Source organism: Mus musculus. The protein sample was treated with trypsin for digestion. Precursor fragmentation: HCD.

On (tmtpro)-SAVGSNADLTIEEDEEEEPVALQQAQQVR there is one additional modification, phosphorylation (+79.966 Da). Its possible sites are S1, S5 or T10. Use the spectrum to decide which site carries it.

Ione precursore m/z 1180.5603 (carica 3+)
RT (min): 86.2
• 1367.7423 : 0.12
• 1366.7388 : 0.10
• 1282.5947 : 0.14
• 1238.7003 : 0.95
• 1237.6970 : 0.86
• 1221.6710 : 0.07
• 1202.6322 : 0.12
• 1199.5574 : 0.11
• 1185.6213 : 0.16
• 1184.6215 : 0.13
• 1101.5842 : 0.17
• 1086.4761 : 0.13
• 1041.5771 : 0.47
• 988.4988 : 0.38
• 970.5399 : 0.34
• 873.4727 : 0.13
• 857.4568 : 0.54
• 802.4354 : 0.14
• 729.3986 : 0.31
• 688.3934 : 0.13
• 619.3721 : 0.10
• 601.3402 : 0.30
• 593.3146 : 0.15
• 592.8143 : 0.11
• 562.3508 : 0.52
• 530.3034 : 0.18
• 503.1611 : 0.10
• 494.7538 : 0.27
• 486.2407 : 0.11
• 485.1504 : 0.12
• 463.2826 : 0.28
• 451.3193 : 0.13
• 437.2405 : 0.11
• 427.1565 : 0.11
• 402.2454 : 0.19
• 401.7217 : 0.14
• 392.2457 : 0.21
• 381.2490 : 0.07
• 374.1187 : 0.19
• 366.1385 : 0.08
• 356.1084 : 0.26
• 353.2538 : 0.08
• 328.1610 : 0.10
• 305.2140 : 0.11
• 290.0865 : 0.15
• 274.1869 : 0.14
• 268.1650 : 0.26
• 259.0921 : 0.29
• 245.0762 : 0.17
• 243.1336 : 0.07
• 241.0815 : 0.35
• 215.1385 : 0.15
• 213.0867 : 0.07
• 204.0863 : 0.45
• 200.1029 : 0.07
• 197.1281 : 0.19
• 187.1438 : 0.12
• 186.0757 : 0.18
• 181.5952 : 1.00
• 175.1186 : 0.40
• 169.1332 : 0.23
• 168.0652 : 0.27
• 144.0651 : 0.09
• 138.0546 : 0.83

b1 at 392.2457, b2 at 463.2826 and b3 at 562.3508 can be matched with the modification on S5, but not with it on S1. Judged by b8 at 1086.4761 and b9 at 1199.5574, the fit is to S5 and not to T10. The position is S5, as in (tmtpro)-SAVGS(ph)NADLTIEEDEEEEPVALQQAQQVR.

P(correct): 0.99
Labelled peaks: 169.1332 PV-CO internal | 175.1186 y1 | 187.1438 LT-CO internal | 197.1281 PV internal | 200.1029 QA internal | 215.1385 LT internal | 241.0815 EE-H2O internal | 243.1336 IE internal | 245.0762 ED internal | 259.0921 EE internal | 268.1650 PVA internal | 274.1869 y2 | 305.2140 intact tag | 328.1610 QQA internal | 356.1084 EED-H2O internal | 374.1187 EED internal | 381.2490 PVAL internal | 392.2457 b1 | 402.2454 y3 | 463.2826 b2 | 503.1611 EEDE internal | 530.3034 y4 | 562.3508 b3 | 601.3402 y5 | 619.3721 b4 | 688.3934 b5-H3PO4 | 729.3986 y6 | 802.4354 b6-H3PO4 | 857.4568 y7 | 873.4727 b7-H3PO4 | 970.5399 y8 | 988.4988 b8-H3PO4 | 1041.5771 y9 | 1086.4761 b8 | 1101.5842 b9-H3PO4 | 1199.5574 b9 | 1202.6322 b10-H3PO4 | 1237.6970 y11 | 1238.7003 y11 isotope | 1282.5947 b10-H2O | 1366.7388 y12 | 1367.7423 y12 isotope